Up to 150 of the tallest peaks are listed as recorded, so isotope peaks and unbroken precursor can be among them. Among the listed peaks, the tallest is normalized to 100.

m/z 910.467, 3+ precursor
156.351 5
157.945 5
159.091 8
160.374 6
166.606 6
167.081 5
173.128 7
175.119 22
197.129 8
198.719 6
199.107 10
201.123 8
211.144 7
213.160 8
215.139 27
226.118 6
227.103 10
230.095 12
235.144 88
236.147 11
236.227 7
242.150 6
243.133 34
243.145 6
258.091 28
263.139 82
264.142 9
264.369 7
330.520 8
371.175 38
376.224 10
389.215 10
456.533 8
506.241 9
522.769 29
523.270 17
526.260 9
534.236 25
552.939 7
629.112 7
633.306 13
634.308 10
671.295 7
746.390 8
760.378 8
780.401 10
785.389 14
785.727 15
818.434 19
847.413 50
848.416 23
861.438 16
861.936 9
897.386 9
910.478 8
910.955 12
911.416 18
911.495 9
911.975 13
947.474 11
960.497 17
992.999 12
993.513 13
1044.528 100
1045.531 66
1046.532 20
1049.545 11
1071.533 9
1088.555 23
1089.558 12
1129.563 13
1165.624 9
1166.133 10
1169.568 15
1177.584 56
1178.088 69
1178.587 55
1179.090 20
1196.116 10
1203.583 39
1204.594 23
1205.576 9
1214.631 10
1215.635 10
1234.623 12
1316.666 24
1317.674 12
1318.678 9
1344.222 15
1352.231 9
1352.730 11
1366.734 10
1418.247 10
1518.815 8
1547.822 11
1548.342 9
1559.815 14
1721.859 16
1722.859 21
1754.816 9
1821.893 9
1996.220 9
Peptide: VYLPC[Carbamidomethyl]LYVYNKIDQISIEEVDR [very strong, 99%]
Chemical formula: C124H193N29O38S; Intensity explained: 49%
Matched peaks: y1 175.12, a2 235.14, a2 13C 236.15, b2 263.14, b2 13C 264.14, internal LPC[Carbamidomethyl] 371.18, b3 376.22, y3 389.22, internal YLPC[Carbamidomethyl] 534.24, b5 633.31, b5 13C 634.31, b6 746.39, y6 760.38, y19(3+) 785.39, y19(3+) 13C 785.73, y7 847.41, y7 13C 848.42, y14(2+) 861.44, y14(2+) 13C 861.94, y8 960.50, y9-17 1071.53, y9 1088.56, y9 13C 1089.56, y19(2+) 1177.58, y19(2+) 13C 1178.09, y19(2+) 13C2 1178.59, y19(2+) 13C3 1179.09, y10 1203.58, y10 13C 1204.59, y11 1316.67, y11 13C 1317.67, y11 13C2 1318.68, y14 1721.86, y14 13C 1722.86

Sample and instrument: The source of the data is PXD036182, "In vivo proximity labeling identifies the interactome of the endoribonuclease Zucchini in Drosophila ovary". Sample: Drosophila melanogaster. Sample details: material: ovary; extract: streptavidin-enriched biotinylated peptides. The peptides result from digestion with trypsin. Fragment spectra were generated by HCD and measured on Orbitrap Eclipse.